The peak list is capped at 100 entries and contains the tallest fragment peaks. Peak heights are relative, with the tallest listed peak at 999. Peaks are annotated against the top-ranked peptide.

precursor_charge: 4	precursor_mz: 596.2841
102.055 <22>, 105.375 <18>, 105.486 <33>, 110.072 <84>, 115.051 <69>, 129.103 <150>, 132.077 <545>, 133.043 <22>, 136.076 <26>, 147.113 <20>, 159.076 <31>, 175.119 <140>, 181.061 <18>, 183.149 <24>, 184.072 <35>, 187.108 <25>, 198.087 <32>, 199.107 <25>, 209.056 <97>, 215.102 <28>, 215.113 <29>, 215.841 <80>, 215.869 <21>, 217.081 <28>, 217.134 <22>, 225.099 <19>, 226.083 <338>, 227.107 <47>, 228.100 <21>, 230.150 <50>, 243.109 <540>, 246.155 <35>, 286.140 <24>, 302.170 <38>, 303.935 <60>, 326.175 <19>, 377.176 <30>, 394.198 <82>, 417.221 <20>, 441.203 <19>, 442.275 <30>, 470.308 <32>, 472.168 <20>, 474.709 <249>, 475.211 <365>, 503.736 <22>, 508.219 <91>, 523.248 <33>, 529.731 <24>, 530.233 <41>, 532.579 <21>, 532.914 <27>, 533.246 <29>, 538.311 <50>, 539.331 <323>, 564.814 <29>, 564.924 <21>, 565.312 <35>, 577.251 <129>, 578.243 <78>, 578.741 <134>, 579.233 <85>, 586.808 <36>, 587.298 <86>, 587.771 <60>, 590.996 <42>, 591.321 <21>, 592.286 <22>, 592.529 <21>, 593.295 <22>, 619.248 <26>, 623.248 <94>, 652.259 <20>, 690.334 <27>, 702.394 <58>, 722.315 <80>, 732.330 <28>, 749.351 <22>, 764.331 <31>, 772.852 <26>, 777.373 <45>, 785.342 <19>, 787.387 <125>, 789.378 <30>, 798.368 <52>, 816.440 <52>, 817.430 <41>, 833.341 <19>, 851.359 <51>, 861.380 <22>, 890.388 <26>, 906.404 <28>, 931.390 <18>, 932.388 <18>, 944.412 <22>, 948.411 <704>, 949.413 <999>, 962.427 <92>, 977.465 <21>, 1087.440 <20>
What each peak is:
175.119 y1
417.221 y3
577.251 y4
690.334 y5
787.387 y6
394.198 y6^2
890.388 y14^2
302.170 b5^2
798.368 b13^2
532.579 b13^3
564.924 b14^3
529.731 y8-H2O^2
523.248 b9-NH3^2
102.055 E immonium
110.072 H immonium
133.043 C(cam) immonium
532.914 b13^3 iso1
533.246 b13^3 iso2
Candidates:
- HKLSHSDEKPFEC[Carbamidomethyl]PIC[Carbamidomethyl]NQR | 0.90
Modified residues: carbamidomethylation on C13 and carbamidomethylation on C16 | Chemical formula: C100H156N32O32S2 | Calculated monoisotopic mass: 2381.1005 Da | Measured neutral mass: 2381.107 Da | Stretches of unproven order: H1-H5, S6-C13, N17-Q18
Probable second peptide in the scan: ASSENYPPVAR, 2+, precursor 595.79. Ions: b2 159.076, y2 246.155, y4 442.275, y5 539.331, b6 652.259, y6 702.394, y7 816.440

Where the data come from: The sample was prepared from Mus musculus. Sample details: genotype: wild type; health: healthy. Protein cleavage by trypsin. The measurements used Q Exactive HF-X as the mass spectrometer and HCD for fragmentation.